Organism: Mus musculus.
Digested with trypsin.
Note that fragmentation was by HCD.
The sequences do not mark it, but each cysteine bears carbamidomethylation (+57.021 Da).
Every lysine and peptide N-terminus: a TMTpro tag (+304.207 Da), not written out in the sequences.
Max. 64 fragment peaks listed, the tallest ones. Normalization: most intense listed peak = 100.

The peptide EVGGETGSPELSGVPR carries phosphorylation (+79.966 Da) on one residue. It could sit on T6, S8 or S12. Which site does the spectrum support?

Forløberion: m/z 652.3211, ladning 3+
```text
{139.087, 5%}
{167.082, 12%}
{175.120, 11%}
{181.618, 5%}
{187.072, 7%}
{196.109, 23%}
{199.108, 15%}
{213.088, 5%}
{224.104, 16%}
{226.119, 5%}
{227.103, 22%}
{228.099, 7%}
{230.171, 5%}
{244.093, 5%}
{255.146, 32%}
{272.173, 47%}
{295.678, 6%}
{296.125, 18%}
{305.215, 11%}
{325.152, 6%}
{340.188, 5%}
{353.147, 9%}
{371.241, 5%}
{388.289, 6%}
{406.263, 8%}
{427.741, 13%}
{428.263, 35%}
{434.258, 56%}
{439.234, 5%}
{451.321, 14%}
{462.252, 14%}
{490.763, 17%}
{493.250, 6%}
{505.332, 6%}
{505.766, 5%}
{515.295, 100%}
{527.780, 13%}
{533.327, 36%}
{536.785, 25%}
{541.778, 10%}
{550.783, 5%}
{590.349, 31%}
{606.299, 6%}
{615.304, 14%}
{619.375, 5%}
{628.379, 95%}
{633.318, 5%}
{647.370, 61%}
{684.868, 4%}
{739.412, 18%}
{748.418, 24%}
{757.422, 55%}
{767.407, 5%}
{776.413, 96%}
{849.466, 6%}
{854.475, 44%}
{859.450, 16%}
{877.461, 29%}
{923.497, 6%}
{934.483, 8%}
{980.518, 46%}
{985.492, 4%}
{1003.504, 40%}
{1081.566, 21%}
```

Evidence: b6 at 877.461 and b7 at 934.483. Fits S8. Does not fit T6. Compatible with y5 at 515.295, y6 at 628.379 and y7 at 757.422: S8. Not compatible: S12. The site of modification is S8; the peptide is EVGGETGS[+79.9663]PELSGVPR.

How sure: firm, 99%
Ion assignments:
175.120 y1
272.173 y2
371.241 y3
428.263 y4
515.295 y5
628.379 y6
757.422 y7
854.475 y8
427.741 y8(2+)
434.258 b1
533.327 b2
590.349 b3
647.370 b4
776.413 b5
877.461 b6
934.483 b7
255.146 y2-17
739.412 y7-18
923.497 y9-98
462.252 y9-98(2+)
980.518 y10-98
490.763 y10-98(2+)
1081.566 y11-98
859.450 b6-18
1003.504 b8-98
406.263 a1
505.332 a2
619.375 a4
748.418 a5
849.466 a6
187.072 internal-GE
199.108 internal-PE-28
227.103 internal-PE
244.093 internal-GGE
340.188 internal-PEL
305.215 whole tag